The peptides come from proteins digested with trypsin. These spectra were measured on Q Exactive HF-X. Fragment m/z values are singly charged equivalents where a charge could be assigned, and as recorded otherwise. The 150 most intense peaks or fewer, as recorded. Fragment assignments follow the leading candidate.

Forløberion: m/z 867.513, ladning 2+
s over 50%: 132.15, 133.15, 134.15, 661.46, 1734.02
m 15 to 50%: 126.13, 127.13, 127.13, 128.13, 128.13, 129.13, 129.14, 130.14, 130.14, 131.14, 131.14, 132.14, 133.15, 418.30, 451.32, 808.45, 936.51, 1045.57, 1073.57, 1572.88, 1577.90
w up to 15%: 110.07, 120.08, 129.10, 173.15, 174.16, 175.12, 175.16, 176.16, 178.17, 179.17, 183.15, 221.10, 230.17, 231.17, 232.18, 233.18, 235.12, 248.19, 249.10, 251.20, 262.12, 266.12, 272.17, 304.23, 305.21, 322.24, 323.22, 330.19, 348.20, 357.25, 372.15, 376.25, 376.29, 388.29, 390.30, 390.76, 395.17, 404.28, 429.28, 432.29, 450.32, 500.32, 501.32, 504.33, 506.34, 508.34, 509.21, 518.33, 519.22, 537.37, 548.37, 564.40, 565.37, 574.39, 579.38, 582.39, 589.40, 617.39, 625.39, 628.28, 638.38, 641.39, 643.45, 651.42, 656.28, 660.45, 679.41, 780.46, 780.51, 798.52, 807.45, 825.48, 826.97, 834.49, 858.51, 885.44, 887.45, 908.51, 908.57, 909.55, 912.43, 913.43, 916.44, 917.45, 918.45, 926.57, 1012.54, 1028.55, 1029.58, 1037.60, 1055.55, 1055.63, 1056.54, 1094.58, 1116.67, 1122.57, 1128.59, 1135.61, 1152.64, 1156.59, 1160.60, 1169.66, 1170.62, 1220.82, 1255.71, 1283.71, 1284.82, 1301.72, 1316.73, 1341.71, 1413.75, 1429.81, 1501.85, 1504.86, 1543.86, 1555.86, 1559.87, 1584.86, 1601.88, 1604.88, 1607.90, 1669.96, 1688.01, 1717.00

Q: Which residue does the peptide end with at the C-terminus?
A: K (lysine).

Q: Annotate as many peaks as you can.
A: 451.32 = y1; 564.40 = y2; 661.46 = y3; 798.52 = y4; 926.57 = y5; 1055.63 = y6; 1169.66 = y7; 1316.73 = y8; 418.30 = b1; 565.37 = b2; 679.41 = b3; 808.45 = b4; 936.51 = b5; 1073.57 = b6; 1170.62 = b7; 1283.71 = b8; 643.45 = y3-H2O; 780.51 = y4-H2O; 909.55 = y5-NH3; 1037.60 = y6-H2O; 1152.64 = y7-NH3; 1055.55 = b6-H2O; 1056.54 = b6-NH3; 390.30 = a1; 537.37 = a2; 651.42 = a3; 780.46 = a4; 908.51 = a5; 1045.57 = a6; 1255.71 = a8; 858.51 = precursor-H2O 2+; 1734.02 = precursor; 235.12 = internal-HP; 262.12 = internal-FN; 266.12 = internal-QH; 348.20 = internal-HPL; 372.15 = internal-NEQ; 395.17 = internal-EQH; 509.21 = internal-NEQH; 519.22 = internal-FNEQ; 110.07 = Imm-H; 120.08 = Imm-F; 305.21 = tag ion; 126.13 = reporter; 127.13 = reporter; 127.13 = reporter; 128.13 = reporter; 128.13 = reporter; 129.13 = reporter; 129.14 = reporter; 130.14 = reporter; 130.14 = reporter; 131.14 = reporter; 131.14 = reporter; 132.14 = reporter; 132.15 = reporter; 133.15 = reporter; 133.15 = reporter; 134.15 = reporter

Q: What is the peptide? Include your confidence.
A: [+304.2071]-LFNEQHPLK[+304.2071], 0.99

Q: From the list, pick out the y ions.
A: y1, y2, y3, y4, y5, y6, y7 and y8.

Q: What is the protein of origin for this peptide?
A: Hypoxia up-regulated protein 1 (HYOU1, A0A9F2RAI7), residues 251 to 259.

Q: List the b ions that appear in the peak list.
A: b1, b2, b3, b4, b5, b6, b7 and b8.

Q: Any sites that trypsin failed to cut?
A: No site was missed.